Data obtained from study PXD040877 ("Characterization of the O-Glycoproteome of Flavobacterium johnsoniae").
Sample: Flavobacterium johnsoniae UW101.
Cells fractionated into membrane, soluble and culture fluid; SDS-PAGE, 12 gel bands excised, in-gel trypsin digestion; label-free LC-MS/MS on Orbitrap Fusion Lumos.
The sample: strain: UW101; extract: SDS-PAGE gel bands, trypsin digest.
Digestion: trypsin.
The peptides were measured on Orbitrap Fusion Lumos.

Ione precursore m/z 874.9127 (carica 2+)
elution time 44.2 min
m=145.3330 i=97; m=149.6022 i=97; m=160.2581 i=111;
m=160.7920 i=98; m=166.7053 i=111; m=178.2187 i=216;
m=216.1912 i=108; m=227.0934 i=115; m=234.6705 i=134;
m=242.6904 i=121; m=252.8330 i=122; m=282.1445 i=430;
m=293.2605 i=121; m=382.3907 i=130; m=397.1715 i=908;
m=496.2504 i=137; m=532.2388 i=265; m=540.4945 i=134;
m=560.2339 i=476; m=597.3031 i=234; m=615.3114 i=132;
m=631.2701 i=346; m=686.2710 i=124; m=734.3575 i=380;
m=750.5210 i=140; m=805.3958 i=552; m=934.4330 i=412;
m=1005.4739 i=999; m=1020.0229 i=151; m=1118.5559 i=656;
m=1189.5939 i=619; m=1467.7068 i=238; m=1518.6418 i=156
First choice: AD(-h2o)IDYALAEAHTTYGR
Confidence in the match: 85%
PTMs: dehydration on D2; Bonds covered: 10 of 15; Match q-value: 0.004; Organism: Flavobacterium johnsoniae; Residues the ladder does not order: A1-I3, T13-R16
Fragment assignments: 282.1445 [b3] | 397.1715 [b4] | 496.2504 [y4] | 532.2388 [a5] | 560.2339 [b5] | 597.3031 [y5] | 631.2701 [b6] | 734.3575 [y6] | 805.3958 [y7] | 934.4330 [y8] | 1005.4739 [y9] | 1118.5559 [y10] | 1189.5939 [y11]